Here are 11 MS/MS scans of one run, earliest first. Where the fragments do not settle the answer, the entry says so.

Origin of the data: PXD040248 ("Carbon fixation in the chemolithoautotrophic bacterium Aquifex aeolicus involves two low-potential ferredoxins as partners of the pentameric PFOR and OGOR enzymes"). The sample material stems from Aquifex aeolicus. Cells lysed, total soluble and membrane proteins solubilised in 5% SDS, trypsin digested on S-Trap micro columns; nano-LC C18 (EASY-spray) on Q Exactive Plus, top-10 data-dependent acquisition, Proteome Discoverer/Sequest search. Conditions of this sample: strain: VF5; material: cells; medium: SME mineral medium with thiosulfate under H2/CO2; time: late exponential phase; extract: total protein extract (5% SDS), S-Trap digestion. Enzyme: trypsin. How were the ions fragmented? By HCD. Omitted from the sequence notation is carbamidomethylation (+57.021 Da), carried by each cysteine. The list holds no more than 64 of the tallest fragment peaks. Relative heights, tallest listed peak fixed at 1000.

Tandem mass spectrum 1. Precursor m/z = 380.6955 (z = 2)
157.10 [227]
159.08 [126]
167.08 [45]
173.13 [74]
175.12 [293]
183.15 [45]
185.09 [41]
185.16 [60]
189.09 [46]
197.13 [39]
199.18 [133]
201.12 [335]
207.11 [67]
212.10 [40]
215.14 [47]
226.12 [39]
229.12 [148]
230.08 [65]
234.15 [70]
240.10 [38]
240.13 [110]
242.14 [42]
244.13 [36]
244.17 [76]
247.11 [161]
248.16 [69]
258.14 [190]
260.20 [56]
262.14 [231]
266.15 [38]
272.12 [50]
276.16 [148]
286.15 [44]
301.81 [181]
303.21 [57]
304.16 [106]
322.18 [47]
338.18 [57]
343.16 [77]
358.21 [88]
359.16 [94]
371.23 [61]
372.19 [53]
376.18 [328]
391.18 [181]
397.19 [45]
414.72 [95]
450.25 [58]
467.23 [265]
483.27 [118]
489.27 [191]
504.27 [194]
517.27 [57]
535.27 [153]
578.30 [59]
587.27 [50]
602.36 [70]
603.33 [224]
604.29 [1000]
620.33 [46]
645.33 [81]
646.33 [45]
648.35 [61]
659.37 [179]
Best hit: GVDINDK
Est. probability: 0.90
Other possibilities: none in contention
Chemical formula: C31H53N9O13
Calculated monoisotopic mass: 759.3763 Da
Share of listed intensity explained: 30%
Backbone bonds with an ion: 4 of 6
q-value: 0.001
Observed mass: 759.376 Da
Fragment assignments:
y5	604.29
y3	376.18
y2	262.14
b2	157.10
y4	489.27
y3-NH3	359.16
internal-DIN	343.16
b3	272.12
y5-NH3	587.27
a3	244.13

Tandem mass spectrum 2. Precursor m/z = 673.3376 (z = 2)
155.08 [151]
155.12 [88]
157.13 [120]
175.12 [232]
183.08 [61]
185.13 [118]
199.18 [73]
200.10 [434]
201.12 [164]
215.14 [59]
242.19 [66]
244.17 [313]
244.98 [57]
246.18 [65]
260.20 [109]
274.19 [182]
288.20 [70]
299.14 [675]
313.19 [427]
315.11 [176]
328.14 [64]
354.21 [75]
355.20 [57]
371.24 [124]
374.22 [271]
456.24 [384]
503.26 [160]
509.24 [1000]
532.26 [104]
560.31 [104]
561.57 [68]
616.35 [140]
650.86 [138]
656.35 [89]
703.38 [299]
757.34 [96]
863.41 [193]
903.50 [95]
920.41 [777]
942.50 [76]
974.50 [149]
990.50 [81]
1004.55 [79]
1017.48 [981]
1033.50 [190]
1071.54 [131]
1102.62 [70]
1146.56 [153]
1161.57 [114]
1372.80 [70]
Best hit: AQLIYGDEPPDK
Est. probability: 0.75
Other possibilities: another sequence or form 0.25
Observed mass: 1344.661 Da
Fragment assignments:
y8	920.41
b2	200.10
b3	313.19
y4	456.24
y9	1033.50
y10	1146.56
y7	757.34
b2-NH3	183.08

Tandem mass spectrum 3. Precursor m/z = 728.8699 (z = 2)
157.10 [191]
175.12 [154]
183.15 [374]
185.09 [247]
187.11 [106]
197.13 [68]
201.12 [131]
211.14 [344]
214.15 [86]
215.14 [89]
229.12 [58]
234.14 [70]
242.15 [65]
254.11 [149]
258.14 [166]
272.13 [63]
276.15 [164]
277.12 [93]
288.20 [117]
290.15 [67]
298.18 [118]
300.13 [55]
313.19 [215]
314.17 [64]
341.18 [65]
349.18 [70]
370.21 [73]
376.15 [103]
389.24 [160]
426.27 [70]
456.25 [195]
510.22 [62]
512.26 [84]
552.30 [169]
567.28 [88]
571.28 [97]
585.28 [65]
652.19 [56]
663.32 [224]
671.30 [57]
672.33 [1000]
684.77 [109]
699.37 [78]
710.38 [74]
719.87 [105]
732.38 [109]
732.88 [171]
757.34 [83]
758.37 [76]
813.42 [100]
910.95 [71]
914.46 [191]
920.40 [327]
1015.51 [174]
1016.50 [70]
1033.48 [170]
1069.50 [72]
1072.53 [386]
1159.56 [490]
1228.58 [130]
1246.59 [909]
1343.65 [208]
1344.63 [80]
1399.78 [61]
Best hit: LPSSGTTNFYLEK
Est. probability: 0.99
Other possibilities: none in contention
Chemical formula: C66H101N15O22
Calculated monoisotopic mass: 1455.7246 Da
Share of listed intensity explained: 60%
Backbone bonds with an ion: 11 of 12
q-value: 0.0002
Observed mass: 1455.725 Da
Fragment assignments:
y12++	672.33
y11	1246.59
y10	1159.56
y9	1072.53
a2	183.15
b2	211.14
internal-PS	185.09
y12-H2O++	663.32
y12	1343.65
internal-PS-CO	157.10
y7	914.46
y8	1015.51
y4	552.30
y2-H2O	258.14
y2	276.15
y3	389.24
y11-H2O	1228.58
b3	298.18
parent-H2O++	719.87
y6	813.42
y10-H2O++	571.28
y5	699.37
b8	758.37

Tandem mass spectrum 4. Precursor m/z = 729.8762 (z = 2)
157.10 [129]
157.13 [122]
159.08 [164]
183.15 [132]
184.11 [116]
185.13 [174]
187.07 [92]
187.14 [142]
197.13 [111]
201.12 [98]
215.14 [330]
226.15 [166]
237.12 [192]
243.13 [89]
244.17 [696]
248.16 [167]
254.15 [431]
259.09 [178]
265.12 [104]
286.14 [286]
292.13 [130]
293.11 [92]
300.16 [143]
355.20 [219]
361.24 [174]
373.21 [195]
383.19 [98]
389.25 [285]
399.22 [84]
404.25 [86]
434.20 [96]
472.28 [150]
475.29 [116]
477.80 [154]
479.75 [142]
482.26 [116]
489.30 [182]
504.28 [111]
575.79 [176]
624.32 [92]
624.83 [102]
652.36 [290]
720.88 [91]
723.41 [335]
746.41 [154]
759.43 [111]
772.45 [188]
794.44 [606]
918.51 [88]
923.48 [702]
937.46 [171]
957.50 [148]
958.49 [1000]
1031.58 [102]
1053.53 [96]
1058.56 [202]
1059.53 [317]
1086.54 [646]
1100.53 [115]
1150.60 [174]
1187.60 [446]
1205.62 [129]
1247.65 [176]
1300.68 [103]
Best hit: GTLTYEAAYQLTK
Est. probability: 0.99
Other possibilities: none in contention
Chemical formula: C66H103N15O22
Calculated monoisotopic mass: 1457.7402 Da
Share of listed intensity explained: 49%
Backbone bonds with an ion: 9 of 12
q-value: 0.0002
Observed mass: 1457.738 Da
Fragment assignments:
y8	923.48
a3	244.17
y9	1086.54
y7	794.44
y10	1187.60
b3-H2O	254.15
internal-TL	215.14
y5	652.36
b4-H2O	355.20
b4	373.21
internal-TY-CO	237.12
y4	489.30
y3	361.24
y2	248.16
b2	159.08
y4-NH3	472.28
internal-TL-CO	187.14
internal-YQ	292.13
internal-TL-H2O	197.13
internal-TY	265.12
y11	1300.68
internal-AAYQ	434.20
internal-YE	293.11
parent-H2O++	720.88

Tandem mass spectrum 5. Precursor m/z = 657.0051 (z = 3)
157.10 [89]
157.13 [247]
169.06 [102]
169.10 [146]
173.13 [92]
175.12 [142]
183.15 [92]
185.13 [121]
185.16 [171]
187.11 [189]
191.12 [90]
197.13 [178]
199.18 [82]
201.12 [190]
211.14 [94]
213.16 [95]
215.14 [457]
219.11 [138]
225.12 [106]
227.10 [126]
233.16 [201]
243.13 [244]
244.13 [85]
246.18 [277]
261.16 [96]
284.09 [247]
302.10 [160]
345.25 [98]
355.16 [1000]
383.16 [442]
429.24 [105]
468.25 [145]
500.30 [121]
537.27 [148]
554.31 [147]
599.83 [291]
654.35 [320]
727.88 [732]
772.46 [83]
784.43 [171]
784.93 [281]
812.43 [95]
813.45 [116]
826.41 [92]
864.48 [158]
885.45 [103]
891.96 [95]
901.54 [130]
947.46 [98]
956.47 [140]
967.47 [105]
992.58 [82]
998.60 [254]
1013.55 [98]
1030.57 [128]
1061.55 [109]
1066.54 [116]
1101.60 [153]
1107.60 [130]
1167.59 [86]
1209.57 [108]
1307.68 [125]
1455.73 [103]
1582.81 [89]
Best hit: EGDVIFAEDKDQIYVVK at M+1
Est. probability: 0.99
Other possibilities: none in contention
Chemical formula: C89H138N20O30
Calculated monoisotopic mass: 1966.9888 Da
Share of listed intensity explained: 32%
Backbone bonds with an ion: 9 of 16
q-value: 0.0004
Observed mass: 1967.993 Da (M+1 peak)
Fragment assignments:
y12++	727.88
b4-H2O	383.16
y11++	654.35
y13++ M+1	784.93
y2	246.18
b3-H2O	284.09
y13++	784.43
b3	302.10
y7	864.48
y9++	554.31
y9	1107.60
y11	1307.68
b2-H2O	169.06
y3	345.25
y3++	173.13
y8	992.58

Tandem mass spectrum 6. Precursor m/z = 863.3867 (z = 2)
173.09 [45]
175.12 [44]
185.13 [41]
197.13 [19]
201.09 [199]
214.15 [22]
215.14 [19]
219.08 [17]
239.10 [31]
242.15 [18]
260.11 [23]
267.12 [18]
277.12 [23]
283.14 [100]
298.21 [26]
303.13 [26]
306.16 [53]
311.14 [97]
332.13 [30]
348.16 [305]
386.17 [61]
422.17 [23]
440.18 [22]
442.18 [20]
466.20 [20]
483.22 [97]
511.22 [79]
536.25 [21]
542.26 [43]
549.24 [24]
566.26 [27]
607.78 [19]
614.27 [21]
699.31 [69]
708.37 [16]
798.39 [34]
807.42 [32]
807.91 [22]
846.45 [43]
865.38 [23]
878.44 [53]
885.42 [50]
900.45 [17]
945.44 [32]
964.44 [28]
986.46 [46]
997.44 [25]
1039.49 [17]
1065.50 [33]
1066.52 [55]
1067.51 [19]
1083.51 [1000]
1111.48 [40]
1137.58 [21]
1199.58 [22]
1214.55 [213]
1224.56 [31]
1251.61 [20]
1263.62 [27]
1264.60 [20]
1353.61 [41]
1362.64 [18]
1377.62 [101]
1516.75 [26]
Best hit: AEFYMPTSVYTEMR at M+1
Est. probability: 0.99
Other possibilities: none in contention
Chemical formula: C77H113N17O24S2
Calculated monoisotopic mass: 1723.7586 Da
Share of listed intensity explained: 71%
Backbone bonds with an ion: 11 of 13
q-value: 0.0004
Observed mass: 1724.759 Da (M+1 peak)
Fragment assignments:
y9	1083.51
b3	348.16
y10	1214.55
b2	201.09
y11	1377.62
internal-FY-CO	283.14
a4	483.22
internal-FY	311.14
b4	511.22
y5	699.31
y2	306.16
y7	885.42
y8	986.46
a2	173.09
y1	175.12
y9++	542.26
y6	798.39
y9-H2O	1065.50
internal-EFY-H2O	422.17
internal-EF	277.12
internal-EFY	440.18
y4	536.25
internal-FYM	442.18
y10++	607.78

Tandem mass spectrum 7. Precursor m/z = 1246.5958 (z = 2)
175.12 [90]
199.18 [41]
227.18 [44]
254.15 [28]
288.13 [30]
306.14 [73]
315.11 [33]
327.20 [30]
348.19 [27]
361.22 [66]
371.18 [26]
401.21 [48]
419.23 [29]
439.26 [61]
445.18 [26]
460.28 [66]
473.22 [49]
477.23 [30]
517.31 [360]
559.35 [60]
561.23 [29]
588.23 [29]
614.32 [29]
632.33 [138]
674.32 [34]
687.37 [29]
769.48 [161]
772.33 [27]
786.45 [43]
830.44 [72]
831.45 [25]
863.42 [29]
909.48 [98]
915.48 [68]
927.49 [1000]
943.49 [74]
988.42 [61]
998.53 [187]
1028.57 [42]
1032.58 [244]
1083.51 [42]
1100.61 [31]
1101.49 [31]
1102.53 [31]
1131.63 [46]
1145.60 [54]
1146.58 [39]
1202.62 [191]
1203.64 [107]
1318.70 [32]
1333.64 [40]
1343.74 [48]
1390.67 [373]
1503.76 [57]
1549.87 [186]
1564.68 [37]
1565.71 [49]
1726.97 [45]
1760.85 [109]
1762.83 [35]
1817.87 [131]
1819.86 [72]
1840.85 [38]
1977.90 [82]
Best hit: ILESACGPCIGMGFAPPTN(deam)GVSVR at M+1
Est. probability: 0.75
Other possibilities: another sequence or form 0.25
Observed mass: 2491.177 Da (M+1 peak)
Fragment assignments:
y9	927.49
y14	1390.67
y5	517.31
y12	1202.62
y10	998.53
y6	632.33
y18	1817.87
y17	1760.85
y9-H2O	909.48
y1	175.12
y19	1977.90
y8	830.44
y4	460.28
y3	361.22
b9	988.42
y15	1503.76
y11	1145.60
b2	227.18
b10-H2O	1083.51
a2	199.18
y13	1333.64
b15	1564.68
b6	674.32
internal-CGP	315.11
b10	1101.49
y6-H2O	614.32
internal-PCI	371.18

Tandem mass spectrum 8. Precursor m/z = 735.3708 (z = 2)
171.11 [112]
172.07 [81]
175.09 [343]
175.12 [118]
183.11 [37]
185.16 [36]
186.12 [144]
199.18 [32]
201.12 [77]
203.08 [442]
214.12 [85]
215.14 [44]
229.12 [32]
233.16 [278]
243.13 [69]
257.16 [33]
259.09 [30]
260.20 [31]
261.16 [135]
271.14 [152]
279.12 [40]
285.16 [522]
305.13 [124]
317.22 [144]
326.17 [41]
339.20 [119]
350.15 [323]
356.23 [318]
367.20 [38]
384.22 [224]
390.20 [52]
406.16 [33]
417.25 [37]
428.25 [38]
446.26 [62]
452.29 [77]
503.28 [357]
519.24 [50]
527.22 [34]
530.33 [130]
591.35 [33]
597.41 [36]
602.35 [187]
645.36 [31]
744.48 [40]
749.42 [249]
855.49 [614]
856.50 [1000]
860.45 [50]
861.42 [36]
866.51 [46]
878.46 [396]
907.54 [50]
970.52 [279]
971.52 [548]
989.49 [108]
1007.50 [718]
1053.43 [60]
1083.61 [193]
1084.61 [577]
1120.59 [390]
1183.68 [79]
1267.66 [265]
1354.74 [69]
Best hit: AMFLEEFVGEGIK
Est. probability: 0.99
Other possibilities: none in contention
Chemical formula: C68H104N14O20S
Calculated monoisotopic mass: 1468.7272 Da
Share of listed intensity explained: 38%
Backbone bonds with an ion: 10 of 12
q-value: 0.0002
Observed mass: 1468.727 Da
Fragment assignments:
y9	1007.50
b2	203.08
y8	878.46
y10	1120.59
y5	503.28
a2	175.09
b3	350.15
y11	1267.66
y7	749.42
y6	602.35
y3	317.22
y9-H2O	989.49
y4	446.26
internal-FLE	390.20
y8-H2O	860.45
internal-FLEE	519.24
y4-H2O	428.25
internal-EEF	406.16
y2	260.20

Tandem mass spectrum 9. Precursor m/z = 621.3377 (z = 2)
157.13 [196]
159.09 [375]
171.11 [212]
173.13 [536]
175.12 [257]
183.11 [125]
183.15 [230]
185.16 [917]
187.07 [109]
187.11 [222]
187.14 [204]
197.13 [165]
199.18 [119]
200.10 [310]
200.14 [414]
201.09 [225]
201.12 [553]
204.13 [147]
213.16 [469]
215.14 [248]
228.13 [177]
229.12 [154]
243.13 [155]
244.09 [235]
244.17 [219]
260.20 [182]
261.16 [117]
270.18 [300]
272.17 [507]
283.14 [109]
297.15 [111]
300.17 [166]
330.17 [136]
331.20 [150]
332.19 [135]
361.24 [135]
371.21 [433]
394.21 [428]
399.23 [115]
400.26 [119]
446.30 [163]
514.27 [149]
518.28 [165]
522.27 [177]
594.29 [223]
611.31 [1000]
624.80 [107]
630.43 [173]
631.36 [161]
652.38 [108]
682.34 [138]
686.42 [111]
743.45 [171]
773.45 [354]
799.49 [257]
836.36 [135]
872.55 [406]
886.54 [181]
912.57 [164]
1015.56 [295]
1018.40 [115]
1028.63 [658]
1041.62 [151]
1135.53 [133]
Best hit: WIALFPPAQQA
Est. probability: 0.70
Other possibilities: another sequence or form 0.30
Observed mass: 1240.661 Da
Fragment assignments:
y6	611.31
a2	272.17
b3	371.21
internal-PPAQ	394.21
imm. W	159.09
y2-H2O	200.10
y2-NH3	201.09
y6-NH3	594.29
internal-PPAQQ	522.27
b2	300.17
b5	631.36
y5	514.27
internal-ALF	332.19
internal-PAQ	297.15

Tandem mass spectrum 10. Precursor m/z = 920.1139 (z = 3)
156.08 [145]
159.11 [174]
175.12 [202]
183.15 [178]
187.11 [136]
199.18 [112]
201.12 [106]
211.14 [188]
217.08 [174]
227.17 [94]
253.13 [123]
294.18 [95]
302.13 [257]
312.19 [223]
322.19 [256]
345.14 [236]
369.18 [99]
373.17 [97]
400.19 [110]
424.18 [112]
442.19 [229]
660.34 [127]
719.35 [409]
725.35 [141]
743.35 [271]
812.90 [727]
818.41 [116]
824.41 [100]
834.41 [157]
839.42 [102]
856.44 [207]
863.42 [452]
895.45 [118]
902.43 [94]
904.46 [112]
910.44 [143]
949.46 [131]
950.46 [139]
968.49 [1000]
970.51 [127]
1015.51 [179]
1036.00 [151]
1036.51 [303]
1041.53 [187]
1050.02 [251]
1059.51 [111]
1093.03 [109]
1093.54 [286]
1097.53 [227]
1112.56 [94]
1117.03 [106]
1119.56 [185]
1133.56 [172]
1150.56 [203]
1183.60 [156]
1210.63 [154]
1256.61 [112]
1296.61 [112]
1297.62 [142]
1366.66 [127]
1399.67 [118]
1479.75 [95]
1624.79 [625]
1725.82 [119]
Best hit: SVDASISYPITPQSEAAHMLGELWR
Est. probability: 0.90
Other possibilities: none in contention
Chemical formula: C122H188N32O39S
Calculated monoisotopic mass: 2757.3432 Da
Share of listed intensity explained: 55%
Backbone bonds with an ion: 14 of 24
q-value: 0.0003
Observed mass: 2757.320 Da
Fragment assignments:
y17++	968.49
y14++	812.90
y14	1624.79
y15++	863.42
y19++	1093.54
b3	302.13
b20++	1050.02
internal-QSE	345.14
b5-H2O	442.19
internal-PIT	312.19
y1	175.12
internal-PI	211.14
y8	1041.53
b10-H2O	1015.51
internal-PI-CO	183.15
internal-SE	217.08
a2	159.11
y10	1183.60
b2	187.11
y5	660.34
y15	1725.82
y12	1399.67
y7	904.46
internal-SI	201.12
b4	373.17
internal-PIT-H2O	294.18
y9	1112.56
b9-H2O	902.43

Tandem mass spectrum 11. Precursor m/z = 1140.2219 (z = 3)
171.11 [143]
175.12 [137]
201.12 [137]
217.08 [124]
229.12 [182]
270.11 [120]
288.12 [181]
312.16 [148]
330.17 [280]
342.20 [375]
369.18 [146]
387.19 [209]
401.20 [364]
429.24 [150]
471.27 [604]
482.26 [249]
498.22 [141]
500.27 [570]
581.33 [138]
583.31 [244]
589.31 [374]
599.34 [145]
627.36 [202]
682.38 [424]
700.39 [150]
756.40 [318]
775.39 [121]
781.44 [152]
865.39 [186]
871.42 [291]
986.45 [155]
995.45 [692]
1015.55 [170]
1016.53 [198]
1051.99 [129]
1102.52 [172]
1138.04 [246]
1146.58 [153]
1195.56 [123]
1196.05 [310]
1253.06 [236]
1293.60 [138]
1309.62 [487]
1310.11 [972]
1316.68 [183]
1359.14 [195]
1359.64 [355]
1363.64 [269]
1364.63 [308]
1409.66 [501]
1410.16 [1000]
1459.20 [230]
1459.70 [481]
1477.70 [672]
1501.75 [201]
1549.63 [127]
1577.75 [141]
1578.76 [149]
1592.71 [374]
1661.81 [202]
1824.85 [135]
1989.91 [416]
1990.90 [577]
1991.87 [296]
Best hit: VASELVTVIDDATLPYHN(deam)GSFTVDDEGVPAQR at M+2
Est. probability: 0.90
Other possibilities: none in contention
Chemical formula: C149H230N38O54
Calculated monoisotopic mass: 3415.6420 Da
Share of listed intensity explained: 75%
Backbone bonds with an ion: 21 of 31
Observed mass: 3417.644 Da (M+2 peak)
Fragment assignments:
y26++ M+1	1410.16
y18++	995.45
y14	1477.70
y4	471.27
y18 M+1	1990.90
b5	500.27
y26++	1409.66
y24++	1309.62
y14-H2O	1459.70
b7-H2O	682.38
y18	1989.91
internal-ELV	342.20
y15	1592.71
internal-ASEL	401.20
y25++ M+1	1359.64
y7	756.40
y22++ M+1	1196.05
y8	871.42
internal-SEL	330.17
b5-H2O	482.26
y21++	1138.04
y23++	1253.06
y27++	1459.20
b4	387.19
y6	627.36
y25++	1359.14
y16++	865.39
internal-ID	229.12
internal-ASE	288.12
y20++	1102.52
y9	986.45
b8-H2O	781.44
b7	700.39
internal-SELV	429.24
internal-SEL-H2O	312.16
b4-H2O	369.18
b6	599.34
b2	171.11
b6-H2O	581.33
y1	175.12
internal-VT	201.12
y19++	1051.99
internal-SE	217.08
y22++	1195.56
internal-ASE-H2O	270.11